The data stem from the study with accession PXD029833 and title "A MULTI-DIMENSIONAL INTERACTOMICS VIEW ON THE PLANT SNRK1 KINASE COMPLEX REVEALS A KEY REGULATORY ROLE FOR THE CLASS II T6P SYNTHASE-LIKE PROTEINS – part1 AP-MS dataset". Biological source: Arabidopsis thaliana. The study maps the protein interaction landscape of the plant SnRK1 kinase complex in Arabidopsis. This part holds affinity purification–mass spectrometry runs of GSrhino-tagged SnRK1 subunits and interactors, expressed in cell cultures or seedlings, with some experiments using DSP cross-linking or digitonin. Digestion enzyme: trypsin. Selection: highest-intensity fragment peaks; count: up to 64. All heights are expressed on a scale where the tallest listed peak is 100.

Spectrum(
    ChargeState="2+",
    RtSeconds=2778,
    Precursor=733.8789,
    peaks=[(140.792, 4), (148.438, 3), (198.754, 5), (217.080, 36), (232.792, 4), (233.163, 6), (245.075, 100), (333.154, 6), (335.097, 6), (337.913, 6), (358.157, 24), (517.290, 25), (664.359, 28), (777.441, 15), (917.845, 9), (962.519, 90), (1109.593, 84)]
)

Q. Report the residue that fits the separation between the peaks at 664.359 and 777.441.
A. Peak-to-peak difference 113.082; matches leucine or isoleucine (L/I), residue mass 113.084.

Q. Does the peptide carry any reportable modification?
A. No modification to report.

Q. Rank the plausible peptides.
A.
1. DELFGQLFGALEK | 99%

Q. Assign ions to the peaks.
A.
a_2: 217.080
b_2: 245.075
internal FGQ: 333.154
b_3: 358.157
y_5: 517.290
y_6: 664.359
y_7: 777.441
y_9: 962.519
y_10: 1109.593

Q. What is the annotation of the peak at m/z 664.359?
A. The signal at m/z 664.359 corresponds to y_6, namely the last 6 residues (FGALEK), charge 1+.

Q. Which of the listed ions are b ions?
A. b2 and b3.

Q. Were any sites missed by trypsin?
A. Zero.

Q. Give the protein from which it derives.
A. Tetratricopeptide repeat (TPR)-like superfamily protein (TPR8, F4JG03), residues 118 to 130 (not unique: other genes encoding it, 4).